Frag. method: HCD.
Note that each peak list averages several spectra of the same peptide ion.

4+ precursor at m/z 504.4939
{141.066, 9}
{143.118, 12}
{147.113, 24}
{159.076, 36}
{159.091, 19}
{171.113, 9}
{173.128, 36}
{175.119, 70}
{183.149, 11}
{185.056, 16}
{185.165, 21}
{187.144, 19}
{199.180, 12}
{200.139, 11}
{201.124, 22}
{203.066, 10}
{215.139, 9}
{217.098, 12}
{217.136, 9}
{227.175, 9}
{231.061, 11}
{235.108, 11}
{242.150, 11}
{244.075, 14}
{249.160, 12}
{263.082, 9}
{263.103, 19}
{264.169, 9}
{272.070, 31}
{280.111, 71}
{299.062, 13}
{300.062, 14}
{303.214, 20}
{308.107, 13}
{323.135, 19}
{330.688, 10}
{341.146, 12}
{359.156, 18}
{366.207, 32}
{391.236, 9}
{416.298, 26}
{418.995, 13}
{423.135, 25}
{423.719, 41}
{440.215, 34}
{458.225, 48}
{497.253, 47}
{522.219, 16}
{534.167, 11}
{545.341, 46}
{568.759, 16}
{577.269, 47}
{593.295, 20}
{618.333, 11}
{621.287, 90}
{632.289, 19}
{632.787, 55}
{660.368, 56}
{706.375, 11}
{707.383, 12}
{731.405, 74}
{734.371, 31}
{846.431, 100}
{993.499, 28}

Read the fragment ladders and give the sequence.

The neutral mass calculated from the precursor m/z 504.4939 and charge 4+ is 2013.946 Da.

The y ladder begins at 19.018 (water plus a proton) and is read from the C-terminus:
y1 175.119: +156.101 = R
y2 303.214: +128.095 = K
y3 416.298: +113.084 = L/I
y4 545.341: +129.043 = E
y5 660.368: +115.027 = D
y6 731.405: +71.037 = A
y7 846.431: +115.026 = D
y8 993.499: +147.068 = F
The whole peptide (MH+) lies 1021.45 above the last y ion, matching a gap that this step does not resolve

Take a proton (1.007) as the start and read the b series from the N-terminus:
b2 231.061: +230.054 = tentatively D + D
b3 359.156: +128.095 = K
b4 458.225: +99.069 = V
b5 621.287: +163.062 = Y
b6 734.371: +113.084 = L/I

Joining the ladders at b 734.371 and y 993.499: 288.09 = a gap that this step does not resolve

These singly charged ions give only part of the sequence: {230.054}KVYL{288.09}FDADELKR. L stands for leucine or isoleucine, which have the same mass.

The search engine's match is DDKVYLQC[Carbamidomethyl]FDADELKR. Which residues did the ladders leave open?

Gap 230.054 -> DD (230.054)
Gap 288.09 -> QC[Carbamidomethyl] (288.089)
Calculated mass 2013.947 Da; observed 2013.946 Da.

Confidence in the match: 99%
Peaks accounted for:
* 175.119 = y1
* 303.214 = y2
* 416.298 = y3
* 545.341 = y4
* 660.368 = y5
* 330.688 = y5^2+
* 731.405 = y6
* 366.207 = y6^2+
* 846.431 = y7
* 423.719 = y7^2+
* 993.499 = y8
* 497.253 = y8^2+
* 577.269 = y9^2+
* 231.061 = b2
* 359.156 = b3
* 458.225 = b4
* 621.287 = b5
* 734.371 = b6
* 200.139 = y3-NH3^2+
* 264.169 = y4-H2O^2+
* 568.759 = y9-NH3^2+
* 632.289 = y10-H2O^2+
* 632.787 = y10-NH3^2+
* 341.146 = b3-H2O
* 440.215 = b4-H2O
* 203.066 = a2
* 593.295 = a5
* 706.375 = a6
* 235.108 = internal FD-CO
* 242.150 = internal LQ
* 263.103 = internal FD
* 280.111 = internal C[Carbamidomethyl]F-CO
* 308.107 = internal C[Carbamidomethyl]F
* 391.236 = internal KVY
* 423.135 = internal C[Carbamidomethyl]FD